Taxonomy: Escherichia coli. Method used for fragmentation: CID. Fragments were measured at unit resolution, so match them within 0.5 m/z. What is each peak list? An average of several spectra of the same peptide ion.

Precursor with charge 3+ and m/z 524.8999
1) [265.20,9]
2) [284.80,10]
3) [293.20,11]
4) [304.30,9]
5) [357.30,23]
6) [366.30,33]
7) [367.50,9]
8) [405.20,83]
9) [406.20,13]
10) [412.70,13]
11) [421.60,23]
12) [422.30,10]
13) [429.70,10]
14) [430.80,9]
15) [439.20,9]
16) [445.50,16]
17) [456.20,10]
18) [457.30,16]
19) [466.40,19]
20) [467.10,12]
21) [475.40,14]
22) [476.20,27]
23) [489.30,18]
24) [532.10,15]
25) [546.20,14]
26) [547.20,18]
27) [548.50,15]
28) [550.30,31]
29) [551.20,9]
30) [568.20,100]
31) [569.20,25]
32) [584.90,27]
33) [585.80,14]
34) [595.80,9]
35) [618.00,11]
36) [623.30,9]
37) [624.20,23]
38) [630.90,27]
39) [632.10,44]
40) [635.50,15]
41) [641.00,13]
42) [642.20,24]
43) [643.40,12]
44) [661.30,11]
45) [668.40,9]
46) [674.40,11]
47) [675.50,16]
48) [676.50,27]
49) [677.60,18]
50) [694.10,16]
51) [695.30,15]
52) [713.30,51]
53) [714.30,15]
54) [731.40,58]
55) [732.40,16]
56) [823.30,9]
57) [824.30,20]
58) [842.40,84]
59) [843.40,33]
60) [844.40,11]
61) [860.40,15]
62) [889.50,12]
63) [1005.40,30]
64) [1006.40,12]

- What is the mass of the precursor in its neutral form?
  Mass (neutral) 1571.678 Da, computed as (m/z − 1.00728) × 3.

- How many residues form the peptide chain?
  Number of residues: 12.

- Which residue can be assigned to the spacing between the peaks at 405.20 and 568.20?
  Gap: 163.00 | Match: tyrosine (Y) | Residue mass: 163.06

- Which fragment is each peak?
  304.30 = y2 | 405.20 = y3 | 568.20 = y4 | 284.80 = y4++ | 731.40 = y5 | 366.30 = y5++ | 860.40 = y6 | 466.40 = y7++ | 641.00 = y10++ | 293.20 = b2 | 456.20 = b3 | 642.20 = b5 | 713.30 = b6 | 357.30 = b6++ | 842.40 = b7 | 1005.40 = b8 | 584.90 = b9++ | 635.50 = b10++ | 624.20 = b5-H2O | 265.20 = a2 | 421.60 = b7++ or y6-H2O++ | 550.30 = y9-H2O++ or y4-H2O | 406.20 = y3 isotope | 569.20 = y4 isotope | 714.30 = b6 isotope | 732.40 = y5 isotope | 843.40 = b7 isotope | 1006.40 = b8 isotope

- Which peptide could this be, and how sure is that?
  * YEYSVAEYYTER (0.99)